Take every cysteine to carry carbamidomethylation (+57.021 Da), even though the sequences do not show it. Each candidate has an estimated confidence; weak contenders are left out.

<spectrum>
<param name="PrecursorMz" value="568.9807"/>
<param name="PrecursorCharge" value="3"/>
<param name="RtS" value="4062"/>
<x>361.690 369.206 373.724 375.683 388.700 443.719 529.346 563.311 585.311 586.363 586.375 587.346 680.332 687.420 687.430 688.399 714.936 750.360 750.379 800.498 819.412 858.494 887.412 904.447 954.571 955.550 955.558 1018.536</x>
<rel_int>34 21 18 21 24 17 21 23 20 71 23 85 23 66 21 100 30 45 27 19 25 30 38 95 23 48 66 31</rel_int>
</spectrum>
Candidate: WLHNQAPGITGLIQ(deam)R (moderate, 65%); another sequence or form (very weak, 35%)
Marked peaks:
* 375.68 = b6 2+
* 443.72 = b8-H2O 2+
* 563.31 = precursor-NH3 3+
* 587.35 = y5
* 688.40 = y6
* 750.36 = b6
* 858.49 = y8
* 887.41 = b8-NH3
* 904.45 = b8
* 955.56 = y9

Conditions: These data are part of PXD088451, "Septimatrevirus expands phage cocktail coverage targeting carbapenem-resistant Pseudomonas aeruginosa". Digest: trypsin. The instrument used was timsTOF HT.